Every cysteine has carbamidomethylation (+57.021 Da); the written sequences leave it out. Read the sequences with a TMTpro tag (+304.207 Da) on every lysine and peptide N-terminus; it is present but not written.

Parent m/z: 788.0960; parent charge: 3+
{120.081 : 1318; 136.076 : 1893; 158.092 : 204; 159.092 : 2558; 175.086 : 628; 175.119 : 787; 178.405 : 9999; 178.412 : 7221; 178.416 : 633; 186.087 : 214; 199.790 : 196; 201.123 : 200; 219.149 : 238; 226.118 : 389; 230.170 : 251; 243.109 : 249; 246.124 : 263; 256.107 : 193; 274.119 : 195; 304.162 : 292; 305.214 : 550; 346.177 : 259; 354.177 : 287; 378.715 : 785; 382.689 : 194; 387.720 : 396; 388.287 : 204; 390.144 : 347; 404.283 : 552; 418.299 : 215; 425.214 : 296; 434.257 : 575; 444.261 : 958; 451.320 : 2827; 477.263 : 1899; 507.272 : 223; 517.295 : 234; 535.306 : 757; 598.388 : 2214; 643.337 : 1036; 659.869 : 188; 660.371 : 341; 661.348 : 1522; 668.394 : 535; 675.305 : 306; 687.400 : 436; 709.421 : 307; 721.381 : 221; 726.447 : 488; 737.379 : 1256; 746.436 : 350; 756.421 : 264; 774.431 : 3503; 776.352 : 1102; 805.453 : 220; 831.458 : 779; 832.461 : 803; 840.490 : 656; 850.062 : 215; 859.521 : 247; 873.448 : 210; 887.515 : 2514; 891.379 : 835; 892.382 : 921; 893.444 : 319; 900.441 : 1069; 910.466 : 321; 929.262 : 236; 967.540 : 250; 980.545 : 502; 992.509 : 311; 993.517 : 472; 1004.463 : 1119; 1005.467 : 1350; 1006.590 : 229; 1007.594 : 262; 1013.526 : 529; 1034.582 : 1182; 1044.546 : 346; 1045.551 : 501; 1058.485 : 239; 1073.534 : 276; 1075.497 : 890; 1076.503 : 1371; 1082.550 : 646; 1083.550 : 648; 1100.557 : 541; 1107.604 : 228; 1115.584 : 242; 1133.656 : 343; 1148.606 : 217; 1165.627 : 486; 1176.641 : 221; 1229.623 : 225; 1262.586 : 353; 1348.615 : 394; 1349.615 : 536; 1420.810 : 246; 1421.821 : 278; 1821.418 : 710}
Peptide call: GDPSLLFVNAGM(ox)NQFK
Confidence: high, 99%
Modifications: oxidation on M12 | Chemical formula: C94[13C]14H170N22[15N]4O30S | Monoisotopic mass: 2361.2648 Da | Mass error: +0.6 ppm | Intensity explained: 31% | Backbone bonds with an ion: 12 of 15 | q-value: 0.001 | Source protein: Alanine--tRNA ligase, mitochondrial (AARS2, Q5JTZ9) | Taxon: Homo sapiens | Measured neutral mass: 2361.266 Da | Order not shown by the fragments: G1-D2, P3-S4, G11-M12
Peak labels: b5 = 774.431, y1 = 451.320, b6 = 887.515, y2 = 598.388, b2 = 477.263, b4 = 661.348, Imm-F = 120.081, b7 = 1034.582, b4-H2O = 643.337, y4 = 840.490, cleaved tag = 305.214, y6-CH4SO = 980.545, y3 = 726.447, y8-CH4SO = 1165.627, a5 = 746.436, int. M(ox)NQ = 390.144, y6 = 1044.546, b8 = 1133.656, y15-NH3++ = 992.509, y3-NH3 = 709.421, b5-H2O = 756.421, a7 iso1 = 1007.594, int. NAG = 243.109, a6 = 859.521, y7 = 1115.584, a7 = 1006.590, y8 = 1229.623

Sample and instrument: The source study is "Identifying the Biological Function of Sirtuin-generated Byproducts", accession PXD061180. Organism of origin: Homo sapiens. Conditions of this sample: strain: HCT116; material: cell lysate; extract: soluble fraction after 48-58 °C heat gradient; multiplexed treatments: water control, O-acetyl-ADP-ribose, ADP-ribose, nicotinamide, NAD, AMP (1 mM each). The protease here was trypsin. Fragment spectra were generated by HCD and measured on Orbitrap Fusion Lumos.